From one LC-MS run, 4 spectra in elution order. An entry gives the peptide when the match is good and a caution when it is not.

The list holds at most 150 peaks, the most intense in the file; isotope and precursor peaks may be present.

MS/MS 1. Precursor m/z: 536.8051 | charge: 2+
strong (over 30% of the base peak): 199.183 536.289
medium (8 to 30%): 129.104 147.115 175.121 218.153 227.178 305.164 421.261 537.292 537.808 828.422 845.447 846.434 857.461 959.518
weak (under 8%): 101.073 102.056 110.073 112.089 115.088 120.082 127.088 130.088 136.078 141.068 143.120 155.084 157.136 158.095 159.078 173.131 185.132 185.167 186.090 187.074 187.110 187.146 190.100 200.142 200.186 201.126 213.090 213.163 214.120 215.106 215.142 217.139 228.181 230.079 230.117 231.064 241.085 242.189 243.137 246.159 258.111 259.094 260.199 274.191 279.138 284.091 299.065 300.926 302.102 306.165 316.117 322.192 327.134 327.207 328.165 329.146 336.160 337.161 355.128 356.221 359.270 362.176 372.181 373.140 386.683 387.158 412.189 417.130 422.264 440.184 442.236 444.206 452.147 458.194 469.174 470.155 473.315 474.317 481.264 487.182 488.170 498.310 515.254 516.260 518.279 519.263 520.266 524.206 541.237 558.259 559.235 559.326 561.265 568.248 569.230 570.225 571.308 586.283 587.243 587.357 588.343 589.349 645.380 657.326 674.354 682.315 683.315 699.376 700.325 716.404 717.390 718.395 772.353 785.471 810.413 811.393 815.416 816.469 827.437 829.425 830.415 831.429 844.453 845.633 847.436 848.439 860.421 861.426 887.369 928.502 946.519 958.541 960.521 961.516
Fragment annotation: 199.183: a2 | 846.434: y7 | 227.178: b2 | 129.104: y1-H2O | 147.115: y1 | 828.422: y7-H2O | 959.518: y8 | 847.436: y7 13C | 473.315: y4 | 588.343: y5 | 717.390: y6 | 200.186: a2 13C | 130.088: y1-NH3 | 260.199: y2 | 243.137: int. IE | 960.521: y8 13C | 185.167: int. VL-CO | 848.439: y7 13C2 | 829.425: y7-H2O 13C | 359.270: y3 | 699.376: y6-H2O | 215.142: int. IE-CO | 718.395: y6 13C | 230.079: int. N[+0.9840]N | 488.170: int. EEN[+0.9840]N | 961.516: y8 13C2 | 589.349: y5 13C | 458.194: int. EN[+0.9840]NV | 356.221: b3 | 474.317: y4 13C | 228.181: b2 13C | 242.189: y2-H2O | 213.163: int. VL | 259.094: int. EE | 241.085: int. EE-H2O | 102.056: Imm-E | 372.181: int. IEE | 214.120: int. NV | 442.236: int. N[+0.9840]NVL | 327.207: int. NVL
Possible identities:
* IIEEN[+0.9840]NVLK: strong, 95%
Precursor error: +13.5 ppm
Cleavages seen: 8 of 8

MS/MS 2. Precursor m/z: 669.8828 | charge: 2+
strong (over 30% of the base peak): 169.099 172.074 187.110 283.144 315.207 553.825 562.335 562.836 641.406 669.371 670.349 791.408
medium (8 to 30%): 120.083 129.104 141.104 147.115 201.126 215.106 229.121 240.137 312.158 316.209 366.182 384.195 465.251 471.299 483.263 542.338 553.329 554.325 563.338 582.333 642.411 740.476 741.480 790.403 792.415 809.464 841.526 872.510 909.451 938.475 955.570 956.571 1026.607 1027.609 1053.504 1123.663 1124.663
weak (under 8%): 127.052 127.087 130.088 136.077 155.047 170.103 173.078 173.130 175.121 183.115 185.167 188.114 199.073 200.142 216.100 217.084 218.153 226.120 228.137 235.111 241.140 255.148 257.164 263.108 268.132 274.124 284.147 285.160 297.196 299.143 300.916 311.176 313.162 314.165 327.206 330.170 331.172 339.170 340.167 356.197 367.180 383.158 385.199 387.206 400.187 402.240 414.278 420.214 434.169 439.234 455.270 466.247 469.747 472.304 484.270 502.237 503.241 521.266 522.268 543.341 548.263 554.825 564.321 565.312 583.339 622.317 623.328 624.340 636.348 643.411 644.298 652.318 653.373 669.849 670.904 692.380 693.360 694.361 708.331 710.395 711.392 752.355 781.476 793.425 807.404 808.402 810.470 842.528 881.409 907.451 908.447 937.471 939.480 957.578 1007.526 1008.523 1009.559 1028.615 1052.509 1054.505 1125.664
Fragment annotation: 315.207: y3 | 562.335: y12++ | 187.110: a2 | 562.836: y12++ 13C | 169.099: int. PA | 641.406: y7 | 283.144: int. PAN | 553.825: y12-NH3++ | 955.570: y10 | 141.104: int. PA-CO | 542.338: y6 | 740.476: y8 | 384.195: int. PANT | 553.329: y12-H2O++ | 642.411: y7 13C | 147.115: y1 | 554.325: y12-NH3++ 13C | 1123.663: y12 | 956.571: y10 13C | 316.209: y3 13C | 483.263: int. PANTV | 471.299: y5 | 312.158: b3 | 1026.607: y11 | 841.526: y9 | 1124.663: y12 13C | 215.106: b2 | 563.338: y12++ 13C2 | 129.104: y1-H2O | 201.126: y2-NH3 | 582.333: int. PANTVV | 1027.609: y11 13C | 741.480: y8 13C | 842.528: y9 13C | 543.341: y6 13C | 313.162: b3 13C | 218.153: y2 | 297.196: y3-H2O | 130.088: y1-NH3 | 200.142: y2-H2O | 188.114: a2 13C | 170.103: int. PA 13C | 484.270: int. PANTV 13C | 472.304: y5 13C | 216.100: int. NT | 554.825: y12-NH3++ 13C2 | 957.578: y10 13C2 | 385.199: int. PANT 13C | 1125.664: y12 13C2 | 228.137: int. VAG | 1028.615: y11 13C2 | 414.278: y4 | 327.206: int. VVAG | 284.147: int. PAN 13C | 583.339: int. PANTVV 13C | 643.411: y7 13C2 | 314.165: b3 13C2
Possible identities:
* DVPANTVVAGVPAK via the M+1 peak: very strong, 99%
Cleavages seen: 12 of 13

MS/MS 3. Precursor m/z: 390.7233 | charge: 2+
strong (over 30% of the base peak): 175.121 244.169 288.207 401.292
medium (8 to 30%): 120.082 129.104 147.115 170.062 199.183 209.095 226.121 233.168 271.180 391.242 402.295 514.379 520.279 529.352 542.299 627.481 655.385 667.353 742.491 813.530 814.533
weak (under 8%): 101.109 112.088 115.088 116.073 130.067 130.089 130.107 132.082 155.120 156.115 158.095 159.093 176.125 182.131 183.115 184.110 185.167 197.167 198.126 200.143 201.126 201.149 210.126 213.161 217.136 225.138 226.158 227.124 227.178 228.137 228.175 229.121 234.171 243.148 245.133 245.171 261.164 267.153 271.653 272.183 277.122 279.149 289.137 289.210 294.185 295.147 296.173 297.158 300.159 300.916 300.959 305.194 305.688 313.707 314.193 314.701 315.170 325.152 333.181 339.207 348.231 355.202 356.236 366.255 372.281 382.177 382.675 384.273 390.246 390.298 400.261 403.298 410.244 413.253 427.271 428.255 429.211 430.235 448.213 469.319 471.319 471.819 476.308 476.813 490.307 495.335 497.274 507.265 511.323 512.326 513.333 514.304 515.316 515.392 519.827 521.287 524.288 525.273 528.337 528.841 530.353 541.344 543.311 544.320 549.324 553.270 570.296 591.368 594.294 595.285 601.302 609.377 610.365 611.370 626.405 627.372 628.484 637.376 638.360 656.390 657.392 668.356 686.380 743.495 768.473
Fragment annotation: -
Possible identities: none found

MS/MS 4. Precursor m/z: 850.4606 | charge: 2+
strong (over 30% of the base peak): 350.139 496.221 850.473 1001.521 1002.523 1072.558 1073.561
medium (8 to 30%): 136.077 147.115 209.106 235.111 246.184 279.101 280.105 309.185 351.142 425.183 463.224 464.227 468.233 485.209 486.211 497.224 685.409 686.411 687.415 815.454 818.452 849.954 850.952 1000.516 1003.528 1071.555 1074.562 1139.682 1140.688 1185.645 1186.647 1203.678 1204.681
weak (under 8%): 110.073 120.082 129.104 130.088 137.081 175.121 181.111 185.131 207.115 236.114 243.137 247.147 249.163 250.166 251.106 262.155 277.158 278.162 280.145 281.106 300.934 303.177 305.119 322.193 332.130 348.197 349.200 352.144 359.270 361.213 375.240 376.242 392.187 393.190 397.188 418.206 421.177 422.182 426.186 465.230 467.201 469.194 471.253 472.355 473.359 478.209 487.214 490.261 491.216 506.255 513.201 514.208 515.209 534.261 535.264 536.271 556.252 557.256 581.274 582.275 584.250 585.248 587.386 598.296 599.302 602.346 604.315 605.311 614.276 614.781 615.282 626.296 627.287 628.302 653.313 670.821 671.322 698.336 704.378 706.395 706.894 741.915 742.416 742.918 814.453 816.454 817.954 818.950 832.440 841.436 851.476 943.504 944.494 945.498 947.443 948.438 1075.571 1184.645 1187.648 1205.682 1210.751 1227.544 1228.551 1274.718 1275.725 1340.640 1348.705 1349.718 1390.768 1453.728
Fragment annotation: 496.221: b5 | 849.954: prec++ | 1186.647: y11-NH3 | 425.183: b4 | 1203.678: y11 | 1204.681: y11 13C | 1139.682: y11-CH4SO | 818.452: prec-CH4SO++ 13C | 246.184: y2 | 147.115: y1 | 497.224: b5 13C | 1140.688: y11-CH4SO 13C | 397.188: a4 | 817.954: prec-CH4SO++ | 614.276: b12++ | 1187.648: y11-NH3 13C | 110.073: Imm-H | 706.894: y13++ 13C | 614.781: b12++ 13C | 1274.718: y12 | 706.395: y13++ | 472.355: y4 | 280.145: int. AHA | 426.186: b4 13C | 1275.725: y12 13C | 359.270: y3 | 818.950: prec-CH4SO++ 13C2 | 1205.682: y11 13C2 | 671.322: b13++ 13C | 129.104: y1-H2O | 742.416: y14++ 13C | 1227.544: b12 | 130.088: y1-NH3 | 741.915: y14++ | 841.436: prec-NH3++ | 1228.551: b12 13C | 670.821: b13++ | 478.209: b5-H2O | 587.386: y5 | 1453.728: b14 | 491.216: b10-H2O++ | 742.918: y14++ 13C2 | 615.282: b12++ 13C2 | 1340.640: b13 | 602.346: y11++ | 473.359: y4 13C | 332.130: int. PM[+15.9949]S
Possible identities:
* SEAHAPM[+15.9949]STAIDLLVK via the M+1 peak: strong, 90%
Cleavages seen: 9 of 15
Organism: Leuconostoc gasicomitatum

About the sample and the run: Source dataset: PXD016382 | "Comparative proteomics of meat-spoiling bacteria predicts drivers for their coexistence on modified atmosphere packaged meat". The sample: material: bacterial cells; medium: meat simulation medium; time: exponential growth phase. The digestion used trypsin. The instrument was Q Exactive HF-X, and the fragmentation method was HCD.